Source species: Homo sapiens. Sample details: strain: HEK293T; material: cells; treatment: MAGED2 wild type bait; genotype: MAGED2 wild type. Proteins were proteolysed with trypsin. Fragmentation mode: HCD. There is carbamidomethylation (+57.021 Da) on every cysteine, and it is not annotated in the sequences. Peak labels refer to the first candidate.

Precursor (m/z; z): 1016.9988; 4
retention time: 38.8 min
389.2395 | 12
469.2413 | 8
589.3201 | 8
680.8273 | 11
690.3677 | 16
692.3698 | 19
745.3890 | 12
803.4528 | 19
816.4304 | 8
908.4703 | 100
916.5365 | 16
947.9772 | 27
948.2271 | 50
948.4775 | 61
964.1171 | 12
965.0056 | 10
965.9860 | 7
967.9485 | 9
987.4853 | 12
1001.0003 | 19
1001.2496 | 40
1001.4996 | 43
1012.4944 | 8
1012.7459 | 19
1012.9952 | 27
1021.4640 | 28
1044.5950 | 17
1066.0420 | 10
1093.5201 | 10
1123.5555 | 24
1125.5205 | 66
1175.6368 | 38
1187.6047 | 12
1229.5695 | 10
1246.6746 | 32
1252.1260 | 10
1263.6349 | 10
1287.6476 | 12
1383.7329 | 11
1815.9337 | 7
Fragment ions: y3 389.2395; y5 589.3201; y6 690.3677; y7 803.4528; y8 916.5365; y9 1044.5950; y10 1175.6368; y11 1246.6746; y12 1383.7329; y12++ 692.3698; y14++ 816.4304; y16 1815.9337; y16++ 908.4703; y17++ 965.9860; y19++ 1066.0420; y20++ 1123.5555; y21++ 1187.6047; y22++ 1252.1260; y23++ 1287.6476; y33+++ 1263.6349; y33++++ 947.9772; b8 1021.4640; b11++ 680.8273; b16++ 967.9485; b19++ 1125.5205; b25+++ 964.1171; precursor-CH4SO++++ 1001.0003; precursor-H2O++++ 1012.4944; precursor-NH3++++ 1012.7459; int(PENK) 469.2413; int(PENKYL) 745.3890; y33++++ iso1 948.2271; y33++++ iso2 948.4775; precursor-CH4SO++++ iso1 1001.2496; precursor-CH4SO++++ iso2 1001.4996; precursor-NH3++++ iso1 1012.9952
Sequence: M(ox)EPENKYLPELMAEKDSLDPSFTHAMQLLTAEIEK - very high
Modifications: oxidation on M1 | Molecular formula: C178H282N42O60S3 | Monoisotopic mass: 4063.9469 Da | Precursor mass error: +4.7 ppm | Matched intensity: 95% | Backbone bonds with an ion: 20 of 34 | Organism: Homo sapiens | Precursor neutral mass: 4063.966 Da | Residues the ladder does not order: M1-E2, P3-L8, P9-L11, S17-L18, P20-S21, F22-T23, A31-E32, I33-K35